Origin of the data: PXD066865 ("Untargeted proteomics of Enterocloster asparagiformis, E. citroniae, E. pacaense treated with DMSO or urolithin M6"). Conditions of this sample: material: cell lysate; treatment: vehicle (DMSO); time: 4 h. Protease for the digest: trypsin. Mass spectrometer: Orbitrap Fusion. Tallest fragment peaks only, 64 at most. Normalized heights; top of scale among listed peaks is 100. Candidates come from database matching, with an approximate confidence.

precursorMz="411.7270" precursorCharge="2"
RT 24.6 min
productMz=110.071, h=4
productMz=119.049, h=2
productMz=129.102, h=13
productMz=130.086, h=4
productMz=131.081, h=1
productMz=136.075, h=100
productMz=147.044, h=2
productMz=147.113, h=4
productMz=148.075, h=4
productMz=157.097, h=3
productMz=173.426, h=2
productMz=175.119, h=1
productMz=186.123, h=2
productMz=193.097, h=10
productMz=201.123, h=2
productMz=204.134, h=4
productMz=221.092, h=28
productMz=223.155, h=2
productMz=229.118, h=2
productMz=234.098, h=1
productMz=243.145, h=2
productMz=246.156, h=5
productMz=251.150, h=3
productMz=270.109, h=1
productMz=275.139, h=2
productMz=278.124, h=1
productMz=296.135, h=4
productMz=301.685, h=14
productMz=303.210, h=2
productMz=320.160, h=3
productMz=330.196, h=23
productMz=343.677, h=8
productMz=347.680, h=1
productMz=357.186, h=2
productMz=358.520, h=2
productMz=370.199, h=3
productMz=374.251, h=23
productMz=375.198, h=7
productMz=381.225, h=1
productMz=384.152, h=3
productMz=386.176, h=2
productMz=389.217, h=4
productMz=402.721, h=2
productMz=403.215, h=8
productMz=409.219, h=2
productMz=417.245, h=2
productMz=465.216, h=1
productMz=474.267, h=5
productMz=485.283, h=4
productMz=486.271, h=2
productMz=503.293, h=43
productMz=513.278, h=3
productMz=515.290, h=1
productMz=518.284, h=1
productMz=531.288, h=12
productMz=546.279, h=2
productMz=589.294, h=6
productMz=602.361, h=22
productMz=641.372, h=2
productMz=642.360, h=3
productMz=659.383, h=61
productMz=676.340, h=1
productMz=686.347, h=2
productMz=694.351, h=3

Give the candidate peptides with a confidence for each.
- YGVEARK - 99%

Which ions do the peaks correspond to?
129.102 y1-H2O | 130.086 y1-NH3 | 136.075 imm Y | 147.113 y1 | 157.097 int GV | 193.097 a2 | 201.123 int VE-CO | 221.092 b2 | 229.118 int VE | 243.145 y4-H2O^2+ | 301.685 y5^2+ | 303.210 y2 | 320.160 b3 | 330.196 y6^2+ | 357.186 int EAR | 374.251 y3 | 402.721 precursor-H2O^2+ | 403.215 precursor-NH3^2+ | 485.283 y4-H2O | 486.271 y4-NH3 | 503.293 y4 | 602.361 y5 | 641.372 y6-H2O | 642.360 y6-NH3 | 659.383 y6 | 676.340 b6

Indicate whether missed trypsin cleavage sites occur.
The peptide has 1, after R6.

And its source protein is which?
Chaperonin GroEL (groL, A0A3E2VRF1, Enterocloster citroniae), residues 7 to 13 (shared; other genes: 1).

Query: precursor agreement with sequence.
m/z calculated: 411.7271. Resulting error: -0.1 ppm.